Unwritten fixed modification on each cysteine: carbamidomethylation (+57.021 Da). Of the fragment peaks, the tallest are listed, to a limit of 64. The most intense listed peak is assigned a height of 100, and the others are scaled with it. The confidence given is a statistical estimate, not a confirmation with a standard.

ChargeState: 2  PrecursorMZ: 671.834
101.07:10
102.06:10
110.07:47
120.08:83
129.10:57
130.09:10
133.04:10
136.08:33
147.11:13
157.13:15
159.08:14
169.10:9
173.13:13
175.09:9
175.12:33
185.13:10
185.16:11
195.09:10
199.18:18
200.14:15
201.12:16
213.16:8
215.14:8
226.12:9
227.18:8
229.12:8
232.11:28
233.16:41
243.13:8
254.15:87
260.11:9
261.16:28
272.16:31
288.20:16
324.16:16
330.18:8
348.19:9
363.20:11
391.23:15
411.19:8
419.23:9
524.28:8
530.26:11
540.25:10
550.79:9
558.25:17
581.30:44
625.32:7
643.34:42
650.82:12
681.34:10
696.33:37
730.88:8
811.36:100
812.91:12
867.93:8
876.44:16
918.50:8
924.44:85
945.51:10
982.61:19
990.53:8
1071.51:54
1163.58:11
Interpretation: ASLFLDDGSVYR
Match probability: 0.99
PTMs: none; Calculated monoisotopic mass: 1341.6565 Da; Intensity explained: 56%; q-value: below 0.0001; Source protein: Multifunctional protein CAD (NEMVEDRAFT_v1g189113, A7SF31); Residues: 2-13; Organism: Nematostella vectensis; Residues the ladder does not order: A1-S2, S9-Y11
Marked peaks: Imm-F 120.08; Imm-Y 136.08; b(2) 159.08; int SL-CO 173.13; y(1) 175.12; int SL 201.12; int LD 229.12; int LF-CO 233.16; b(3)-H2O 254.15; int LF 261.16; b(3) 272.16; int SLF-H2O 330.18; int SLF 348.19; a(4) 391.23; b(4) 419.23; y(4) 524.28; y(5) 581.30; y(6) 696.33; y(7) 811.36; y(8) 924.44; y(9) 1071.51

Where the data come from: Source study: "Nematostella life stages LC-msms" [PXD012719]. The sample was sourced from Nematostella vectensis. The proteins were cleaved with trypsin. Instrument: Q Exactive, HCD.